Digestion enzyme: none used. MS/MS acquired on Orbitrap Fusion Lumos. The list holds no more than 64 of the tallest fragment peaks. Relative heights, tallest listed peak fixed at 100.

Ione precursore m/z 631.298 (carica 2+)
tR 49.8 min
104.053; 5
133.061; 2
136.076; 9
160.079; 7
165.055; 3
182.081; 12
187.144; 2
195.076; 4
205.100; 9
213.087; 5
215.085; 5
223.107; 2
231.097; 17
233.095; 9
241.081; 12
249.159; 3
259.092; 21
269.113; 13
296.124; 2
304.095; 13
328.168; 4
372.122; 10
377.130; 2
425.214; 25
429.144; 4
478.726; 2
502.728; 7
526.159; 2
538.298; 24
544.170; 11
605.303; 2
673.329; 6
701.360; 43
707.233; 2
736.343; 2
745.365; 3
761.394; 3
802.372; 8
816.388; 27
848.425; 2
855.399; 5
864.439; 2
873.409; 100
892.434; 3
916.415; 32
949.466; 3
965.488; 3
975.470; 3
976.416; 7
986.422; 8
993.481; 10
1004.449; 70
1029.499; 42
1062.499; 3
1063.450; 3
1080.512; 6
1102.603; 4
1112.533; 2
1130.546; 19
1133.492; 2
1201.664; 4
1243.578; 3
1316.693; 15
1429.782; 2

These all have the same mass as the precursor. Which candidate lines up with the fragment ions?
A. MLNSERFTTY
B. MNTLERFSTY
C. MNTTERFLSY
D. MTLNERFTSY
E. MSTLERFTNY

Choice D (MTLNERFTSY). Count the b and y ions that match: 4 for A, 7 for B, 5 for C, 12 for D and 4 for E.

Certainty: 0.99
Assigned peaks: 104.053 -> imm M, 136.076 -> imm Y, 182.081 -> y1, 205.100 -> a2, 215.085 -> b2-H2O, 233.095 -> b2, 269.113 -> y2, 328.168 -> b3-H2O, 673.329 -> y5, 745.365 -> b6, 802.372 -> y6, 864.439 -> a7, 892.434 -> b7, 916.415 -> y7, 965.488 -> a8, 975.470 -> b8-H2O, 993.481 -> b8, 1029.499 -> y8, 1062.499 -> b9-H2O, 1080.512 -> b9, 1112.533 -> y9-H2O, 1130.546 -> y9
Looks chimeric with: EEMGDYIRSY (2+, m/z 631.77): 259.092 -> b2, 425.214 -> y3, 538.298 -> y4, 701.360 -> y5, 816.388 -> y6, 873.409 -> y7, 1004.449 -> y8, 1133.492 -> y9